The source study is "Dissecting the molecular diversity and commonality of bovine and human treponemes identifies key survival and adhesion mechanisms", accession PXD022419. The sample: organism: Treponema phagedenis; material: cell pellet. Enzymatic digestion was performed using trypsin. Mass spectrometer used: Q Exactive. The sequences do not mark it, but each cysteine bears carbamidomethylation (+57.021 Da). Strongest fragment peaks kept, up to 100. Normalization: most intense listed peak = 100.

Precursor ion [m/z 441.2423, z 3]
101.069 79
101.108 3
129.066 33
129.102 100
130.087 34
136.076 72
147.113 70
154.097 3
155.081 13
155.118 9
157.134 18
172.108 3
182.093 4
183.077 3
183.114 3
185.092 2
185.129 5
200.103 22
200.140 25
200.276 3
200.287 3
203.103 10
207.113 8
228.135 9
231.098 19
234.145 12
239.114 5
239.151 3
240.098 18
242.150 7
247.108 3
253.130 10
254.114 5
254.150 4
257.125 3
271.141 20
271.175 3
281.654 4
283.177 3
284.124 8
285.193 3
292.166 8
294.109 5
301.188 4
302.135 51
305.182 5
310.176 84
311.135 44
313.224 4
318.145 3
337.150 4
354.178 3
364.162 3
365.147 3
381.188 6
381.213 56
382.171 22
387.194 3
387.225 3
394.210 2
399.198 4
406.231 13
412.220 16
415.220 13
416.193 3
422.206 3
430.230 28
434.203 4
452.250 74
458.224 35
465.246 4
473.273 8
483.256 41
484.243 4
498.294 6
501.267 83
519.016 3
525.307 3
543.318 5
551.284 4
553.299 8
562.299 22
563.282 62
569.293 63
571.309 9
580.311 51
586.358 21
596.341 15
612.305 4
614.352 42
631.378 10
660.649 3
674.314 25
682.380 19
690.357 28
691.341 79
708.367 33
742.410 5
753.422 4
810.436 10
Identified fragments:
* 101.069 = Q immonium
* 101.108 = K immonium
* 129.102 = y1-H2O
* 130.087 = y1-NH3
* 136.076 = Y immonium
* 147.113 = y1
* 157.134 = AL-CO internal
* 183.114 = b2-NH3
* 185.129 = AL internal
* 200.140 = b2
* 203.103 = TE-CO internal
* 231.098 = TE internal
* 242.150 = LQ internal
* 257.125 = QQ internal
* 271.141 = QAA internal
* 283.177 = b3-H2O
* 284.124 = TEA-H2O internal
* 292.166 = y2-H2O
* 301.188 = b3
* 302.135 = TEA internal
* 310.176 = y2
* 381.213 = y3
* 399.198 = QQAA internal
* 412.220 = b4-H2O
* 415.220 = TEAL internal
* 430.230 = b4
* 434.203 = QAAY internal
* 452.250 = y4
* 473.273 = a5
* 483.256 = b5-H2O
* 484.243 = b5-NH3
* 501.267 = b5
* 563.282 = y5-NH3
* 580.311 = y5
* 586.358 = a6
* 596.341 = b6-H2O
* 614.352 = b6
* 691.341 = y6-NH3
* 708.367 = y6
* 742.410 = b7
Candidate sequences:
1. AKTEALQQAAYK | 99%
Modified residues: none | Calculated monoisotopic mass: 1320.7038 Da | Precursor mass error: +1.0 ppm | Neutral mass: 1320.705 Da | Residues whose order the peaks leave open: A1-K2
Another precursor seems to contribute: AGAIYTASK (2+, m/z 441.24): b2 129.066, b3 200.103, y2 234.145, y3 305.182, y4 406.231, y5 569.293, y6 682.380, y8 810.436